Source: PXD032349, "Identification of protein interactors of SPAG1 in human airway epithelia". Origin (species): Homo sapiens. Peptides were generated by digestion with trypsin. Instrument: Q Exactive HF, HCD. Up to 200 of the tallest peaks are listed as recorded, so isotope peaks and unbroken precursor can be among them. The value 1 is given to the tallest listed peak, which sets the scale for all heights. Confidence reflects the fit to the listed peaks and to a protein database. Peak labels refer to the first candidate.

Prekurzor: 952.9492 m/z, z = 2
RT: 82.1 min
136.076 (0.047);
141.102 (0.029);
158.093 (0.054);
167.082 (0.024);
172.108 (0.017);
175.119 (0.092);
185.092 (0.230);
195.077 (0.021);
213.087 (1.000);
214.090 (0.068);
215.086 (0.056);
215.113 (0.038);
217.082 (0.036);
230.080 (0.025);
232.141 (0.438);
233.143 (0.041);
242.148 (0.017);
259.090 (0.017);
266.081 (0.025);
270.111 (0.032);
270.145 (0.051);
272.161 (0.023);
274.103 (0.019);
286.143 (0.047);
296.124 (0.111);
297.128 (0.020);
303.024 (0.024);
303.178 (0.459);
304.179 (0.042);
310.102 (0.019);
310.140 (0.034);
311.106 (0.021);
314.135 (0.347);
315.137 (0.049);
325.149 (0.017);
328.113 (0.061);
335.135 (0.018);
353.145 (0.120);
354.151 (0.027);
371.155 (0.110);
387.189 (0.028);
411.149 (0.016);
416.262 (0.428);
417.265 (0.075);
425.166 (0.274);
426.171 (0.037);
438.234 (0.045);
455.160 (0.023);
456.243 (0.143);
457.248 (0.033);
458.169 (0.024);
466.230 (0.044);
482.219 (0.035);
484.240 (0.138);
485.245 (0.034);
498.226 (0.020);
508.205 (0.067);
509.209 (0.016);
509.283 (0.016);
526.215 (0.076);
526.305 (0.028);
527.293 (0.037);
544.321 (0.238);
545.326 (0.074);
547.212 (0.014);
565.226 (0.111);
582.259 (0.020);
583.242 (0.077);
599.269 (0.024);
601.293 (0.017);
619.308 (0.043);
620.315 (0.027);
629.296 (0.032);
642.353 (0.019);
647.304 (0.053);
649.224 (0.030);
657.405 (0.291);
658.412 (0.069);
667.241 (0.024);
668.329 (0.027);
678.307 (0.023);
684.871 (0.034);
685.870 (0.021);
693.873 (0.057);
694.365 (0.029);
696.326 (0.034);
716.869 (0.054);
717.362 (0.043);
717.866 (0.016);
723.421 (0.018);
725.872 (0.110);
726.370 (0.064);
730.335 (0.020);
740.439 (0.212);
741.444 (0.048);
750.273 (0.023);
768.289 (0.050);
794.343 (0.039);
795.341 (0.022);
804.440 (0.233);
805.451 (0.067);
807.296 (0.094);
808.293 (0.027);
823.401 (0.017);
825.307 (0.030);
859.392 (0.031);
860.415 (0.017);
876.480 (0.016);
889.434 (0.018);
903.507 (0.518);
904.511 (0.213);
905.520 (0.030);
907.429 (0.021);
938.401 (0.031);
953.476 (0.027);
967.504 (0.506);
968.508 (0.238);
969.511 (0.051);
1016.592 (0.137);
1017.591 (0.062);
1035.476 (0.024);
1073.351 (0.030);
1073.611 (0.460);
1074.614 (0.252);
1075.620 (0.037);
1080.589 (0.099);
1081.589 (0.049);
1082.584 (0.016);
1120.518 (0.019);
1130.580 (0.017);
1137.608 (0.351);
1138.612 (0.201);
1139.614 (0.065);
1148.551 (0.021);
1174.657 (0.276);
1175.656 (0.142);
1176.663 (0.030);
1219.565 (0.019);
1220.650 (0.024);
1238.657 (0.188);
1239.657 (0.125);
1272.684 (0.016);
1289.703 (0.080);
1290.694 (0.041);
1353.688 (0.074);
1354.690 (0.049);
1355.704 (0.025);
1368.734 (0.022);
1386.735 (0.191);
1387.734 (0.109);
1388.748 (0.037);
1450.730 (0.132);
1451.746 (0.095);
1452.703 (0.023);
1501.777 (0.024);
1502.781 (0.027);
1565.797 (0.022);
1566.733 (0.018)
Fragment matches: 136.076 (immonium Y), 158.093 (y1-NH3), 175.119 (y1), 185.092 (int. PD-CO), 213.087 (int. PD), 214.090 (int. PD isotope), 215.086 (a2), 215.113 (y2-NH3), 217.082 (int. DT), 232.141 (y2), 233.143 (y2 isotope), 242.148 (int. LQ), 272.161 (int. TGL), 274.103 (int. DTG), 296.124 (int. PDT-H2O), 297.128 (int. PDT-H2O isotope), 303.178 (y3), 304.179 (y3 isotope), 310.140 (int. PDP), 311.106 (int. YM[Oxidation]), 314.135 (int. PDT), 315.137 (int. PDT isotope), 328.113 (int. DPD), 371.155 (int. PDTG), 387.189 (int. DTGL), 416.262 (y4), 417.265 (y4 isotope), 425.166 (int. PDPD), 426.171 (int. PDPD isotope), 455.160 (b4), 484.240 (int. PDTGL), 485.245 (int. PDTGL isotope), 526.215 (int. PDPDT), 527.293 (y5-NH3), 544.321 (y5), 545.326 (y5 isotope), 647.304 (int. PDTGLY), 649.224 (b6-H2O), 657.405 (y6), 658.412 (y6 isotope), 667.241 (b6), 693.873 (y13-CH4SO++), 716.869 (y13-H2O++), 717.362 (y13-NH3++), 717.866 (y13-NH3++ isotope), 725.872 (y13++), 726.370 (y13++ isotope), 740.439 (y7-CH4SO), 741.444 (y7-CH4SO isotope), 750.273 (b7-H2O), 768.289 (b7), 804.440 (y7), 807.296 (b8-H2O), 808.293 (b8-H2O isotope), 823.401 (y15-NH3++), 825.307 (b8), 903.507 (y8-CH4SO), 904.511 (y8-CH4SO isotope), 905.520 (y8-CH4SO 2nd isotope), 938.401 (b9), 967.504 (y8), 968.508 (y8 isotope), 969.511 (y8 2nd isotope), 1016.592 (y9-CH4SO), 1017.591 (y9-CH4SO isotope), 1073.611 (y10-CH4SO), 1074.614 (y10-CH4SO isotope), 1075.620 (y10-CH4SO 2nd isotope), 1080.589 (y9), 1081.589 (y9 isotope), 1082.584 (y9 2nd isotope), 1137.608 (y10), 1138.612 (y10 isotope), 1139.614 (y10 2nd isotope), 1174.657 (y11-CH4SO), 1175.656 (y11-CH4SO isotope), 1176.663 (y11-CH4SO 2nd isotope), 1220.650 (y11-H2O), 1238.657 (y11), 1239.657 (y11 isotope), 1353.688 (y12), 1354.690 (y12 isotope), 1355.704 (y12 2nd isotope), 1386.735 (y13-CH4SO), 1387.734 (y13-CH4SO isotope), 1388.748 (y13-CH4SO 2nd isotope), 1450.730 (y13), 1451.746 (y13 isotope)
Proposed peptides:
1. C[Pyro-carbamidomethyl]VPDPDTGLYM[Oxidation]LQLAGR: favoured